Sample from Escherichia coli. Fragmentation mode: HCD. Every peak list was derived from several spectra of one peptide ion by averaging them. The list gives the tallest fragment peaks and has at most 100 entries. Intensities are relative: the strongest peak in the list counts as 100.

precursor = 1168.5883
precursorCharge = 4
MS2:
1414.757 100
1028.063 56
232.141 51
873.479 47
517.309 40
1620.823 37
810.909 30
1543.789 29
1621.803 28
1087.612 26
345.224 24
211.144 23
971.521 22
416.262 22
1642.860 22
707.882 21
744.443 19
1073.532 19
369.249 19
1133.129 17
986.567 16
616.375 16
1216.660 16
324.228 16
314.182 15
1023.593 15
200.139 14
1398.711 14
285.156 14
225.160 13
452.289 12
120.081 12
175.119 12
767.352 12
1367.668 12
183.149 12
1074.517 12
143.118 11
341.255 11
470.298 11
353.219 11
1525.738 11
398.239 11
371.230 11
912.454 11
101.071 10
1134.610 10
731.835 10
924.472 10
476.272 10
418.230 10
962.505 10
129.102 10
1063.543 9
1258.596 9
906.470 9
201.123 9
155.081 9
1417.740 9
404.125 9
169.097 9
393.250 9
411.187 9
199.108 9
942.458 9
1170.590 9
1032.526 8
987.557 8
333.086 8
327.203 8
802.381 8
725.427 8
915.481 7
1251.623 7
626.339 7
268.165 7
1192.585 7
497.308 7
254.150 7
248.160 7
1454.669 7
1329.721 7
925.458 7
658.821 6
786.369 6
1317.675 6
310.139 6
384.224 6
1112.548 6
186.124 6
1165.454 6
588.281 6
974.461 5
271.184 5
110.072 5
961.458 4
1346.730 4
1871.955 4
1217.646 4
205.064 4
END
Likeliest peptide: VAVVTGC[Carbamidomethyl]DTGLGQGM[Oxidation]ALGLAQAGC[Carbamidomethyl]DIVGIN[Deamidated]IVEPTETIEQVTALGR (prob. 90%)
Molecular formula: C197H332N54O70S3
Source protein: 2-dehydro-3-deoxy-D-gluconate 5-dehydrogenase (kduD, P37769)
Organism: Escherichia coli
Ion assignments: y1 175.119, y2 232.141, y3 345.224, y4 416.262, y5 517.309, y6 616.375, y7 744.443, y8 873.479, y9 986.567, y10 1087.612, y11 1216.660, y13 1414.757, y13^2 707.882, y14 1543.789, y15 1642.860, b4 369.249, b5 470.298, b8 802.381, b11 1073.532, b13 1258.596, b5-18 452.289, b12-18 1112.548, a2 143.118, a4 341.255, int(PT) 199.108, int(VT) 201.123, int(GM[Oxidation]) 205.064, int(GC[Carbamidomethyl]D) 333.086, int(AVVT) 371.230, int(LAQA) 384.224, int(AGC[Carbamidomethyl]D) 404.125, imm Q 101.071, y9 13C 987.557, y11 13C 1217.646